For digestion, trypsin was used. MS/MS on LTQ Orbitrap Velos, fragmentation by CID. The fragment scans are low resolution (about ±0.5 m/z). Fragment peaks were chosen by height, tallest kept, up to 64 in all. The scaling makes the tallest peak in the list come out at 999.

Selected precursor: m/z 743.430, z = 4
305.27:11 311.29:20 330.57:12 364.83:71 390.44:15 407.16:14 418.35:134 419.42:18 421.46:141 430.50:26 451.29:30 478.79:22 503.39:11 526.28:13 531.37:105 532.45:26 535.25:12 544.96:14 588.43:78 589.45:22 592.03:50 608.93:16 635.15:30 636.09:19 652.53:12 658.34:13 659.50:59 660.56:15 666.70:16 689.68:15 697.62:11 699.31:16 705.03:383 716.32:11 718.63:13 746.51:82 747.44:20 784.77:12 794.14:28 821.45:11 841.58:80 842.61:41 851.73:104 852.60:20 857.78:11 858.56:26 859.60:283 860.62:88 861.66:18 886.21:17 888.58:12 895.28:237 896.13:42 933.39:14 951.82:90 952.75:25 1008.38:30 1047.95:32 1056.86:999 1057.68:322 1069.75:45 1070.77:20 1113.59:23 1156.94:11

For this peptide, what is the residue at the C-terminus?
Arginine, written R.

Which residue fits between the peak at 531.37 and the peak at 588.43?
The peaks are 57.06 apart, matching glycine (G) with residue mass 57.02.

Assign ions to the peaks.
y13++: 794.14
y14++: 851.73
y15++: 895.28
y16++: 951.82
y17++: 1008.38
y18++: 1056.86
y18+++: 705.03
b1+: 418.35
b2+: 531.37
b3+: 588.43
b4+: 659.50
b5+: 746.51
b6+: 859.60
b8+: 1069.75
y7-H2O+: 858.56
b6-H2O+: 841.58
b1+ iso1: 419.42
b2+ iso1: 532.45
b3+ iso1: 589.45
b4+ iso1: 660.56
b5+ iso1: 747.44
b6-H2O+ iso1: 842.61
b6+ iso1: 860.62
b8+ iso1: 1070.77

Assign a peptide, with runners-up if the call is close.
[iTRAQ8plex]-LLGASLPLLSDEQLQLVM[Oxidation]RGDLIR
How sure: 0.99

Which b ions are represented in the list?
b1, b2, b3, b4, b5, b6 and b8.

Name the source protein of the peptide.
Myb-binding protein 1A (Mybbp1a, O35821, Rattus norvegicus), residues 306 to 329.

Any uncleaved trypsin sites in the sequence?
1, namely after R19.

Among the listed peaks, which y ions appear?
y13, y14, y15, y16, y17 and y18.